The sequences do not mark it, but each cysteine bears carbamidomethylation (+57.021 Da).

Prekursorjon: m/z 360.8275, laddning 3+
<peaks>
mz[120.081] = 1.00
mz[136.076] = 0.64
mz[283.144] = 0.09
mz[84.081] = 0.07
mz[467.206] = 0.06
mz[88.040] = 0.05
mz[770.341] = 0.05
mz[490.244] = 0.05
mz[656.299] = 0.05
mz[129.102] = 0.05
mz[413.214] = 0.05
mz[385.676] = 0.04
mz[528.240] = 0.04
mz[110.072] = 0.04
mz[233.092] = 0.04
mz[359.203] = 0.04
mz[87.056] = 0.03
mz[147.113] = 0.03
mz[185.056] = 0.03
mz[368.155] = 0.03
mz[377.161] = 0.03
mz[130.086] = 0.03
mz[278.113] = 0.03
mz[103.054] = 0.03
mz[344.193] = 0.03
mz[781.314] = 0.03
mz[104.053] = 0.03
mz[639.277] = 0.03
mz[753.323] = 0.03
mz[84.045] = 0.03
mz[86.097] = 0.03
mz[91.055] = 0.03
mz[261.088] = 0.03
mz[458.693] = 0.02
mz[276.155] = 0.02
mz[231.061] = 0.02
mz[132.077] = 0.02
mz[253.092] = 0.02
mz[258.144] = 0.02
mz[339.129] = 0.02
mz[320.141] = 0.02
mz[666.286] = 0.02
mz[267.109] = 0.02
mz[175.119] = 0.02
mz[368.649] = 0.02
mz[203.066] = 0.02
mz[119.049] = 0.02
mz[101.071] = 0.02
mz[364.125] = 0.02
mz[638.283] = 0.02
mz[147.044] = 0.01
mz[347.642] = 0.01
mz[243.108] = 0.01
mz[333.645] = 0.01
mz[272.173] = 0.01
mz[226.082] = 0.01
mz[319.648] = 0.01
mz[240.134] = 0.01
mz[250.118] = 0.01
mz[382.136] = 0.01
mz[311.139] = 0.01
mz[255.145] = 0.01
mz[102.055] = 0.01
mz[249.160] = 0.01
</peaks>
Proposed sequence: FYNQDHEK (prob. 90%)
Modifications: none
Monoisotopic mass: 1079.4672 Da
Stretches of unproven order: none
Peak labels:
Imm-E-H2O	84.045
Imm-K-NH3	84.081
Imm-N	87.056
Imm-D	88.040
Imm-Q	101.071
Imm-E	102.055
Imm-H	110.072
Imm-F	120.081
y1-H2O	129.102
y1-NH3	130.086
Imm-Y	136.076
y1	147.113
NQ internal	243.108
YN-CO internal	250.118
DH internal	253.092
y2-H2O	258.144
HE internal	267.109
y2	276.155
YN internal	278.113
a2	283.144
b2	311.139
y5-H2O++	319.648
y5-NH3++	320.141
DHE-H2O internal	364.125
y6-NH3++	377.161
DHE internal	382.136
y6++	385.676
y3	413.214
y7-NH3++	458.693
y7++	467.206
y4	528.240
y5-H2O	638.283
y5-NH3	639.277
y5	656.299
y6-NH3	753.323
y6	770.341

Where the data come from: The biological material was derived from Homo sapiens. Experimental condition: material: peripheral blood mononuclear cell nuclear extract; treatment: none (nuclear proteome); extract: nuclear extract, FASP digest; method: label-free, SAX fractionation; fraction: SAX pH 6. The spectra were recorded with HCD fragmentation.